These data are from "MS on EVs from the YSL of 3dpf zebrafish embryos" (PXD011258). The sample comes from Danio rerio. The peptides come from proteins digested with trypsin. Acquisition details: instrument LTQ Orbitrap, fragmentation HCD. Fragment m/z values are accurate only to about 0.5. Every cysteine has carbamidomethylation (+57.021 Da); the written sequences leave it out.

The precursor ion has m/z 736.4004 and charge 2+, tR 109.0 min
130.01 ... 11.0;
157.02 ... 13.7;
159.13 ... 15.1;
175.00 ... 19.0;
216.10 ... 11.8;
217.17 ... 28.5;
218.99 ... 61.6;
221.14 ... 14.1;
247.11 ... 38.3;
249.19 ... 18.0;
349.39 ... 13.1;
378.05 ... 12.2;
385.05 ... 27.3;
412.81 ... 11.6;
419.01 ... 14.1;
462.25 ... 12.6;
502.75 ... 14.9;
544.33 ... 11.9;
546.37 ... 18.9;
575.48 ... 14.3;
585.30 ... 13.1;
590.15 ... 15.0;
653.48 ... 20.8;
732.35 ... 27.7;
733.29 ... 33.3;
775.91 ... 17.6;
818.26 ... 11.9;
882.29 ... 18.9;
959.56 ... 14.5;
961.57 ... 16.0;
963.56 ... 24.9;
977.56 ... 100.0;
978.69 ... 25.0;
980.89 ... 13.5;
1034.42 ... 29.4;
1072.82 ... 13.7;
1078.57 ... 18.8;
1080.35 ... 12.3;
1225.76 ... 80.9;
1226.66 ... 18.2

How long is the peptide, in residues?
It contains 13 residues.

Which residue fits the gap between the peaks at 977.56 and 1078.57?
The match is threonine (T): gap 101.01, residue mass 101.05.

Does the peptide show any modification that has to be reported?
No.

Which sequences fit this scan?
FVFTPFSALSLSR (secure, 99%)

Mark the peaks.
y1-H2O 157.02, y1 175.00, a2 218.99, b2 247.11, y4 462.25, y5 575.48, y7 733.29, y9-H2O 959.56, y9 977.56, y9 M+1 978.69, y10 1078.57, y11 1225.76, y11 M+1 1226.66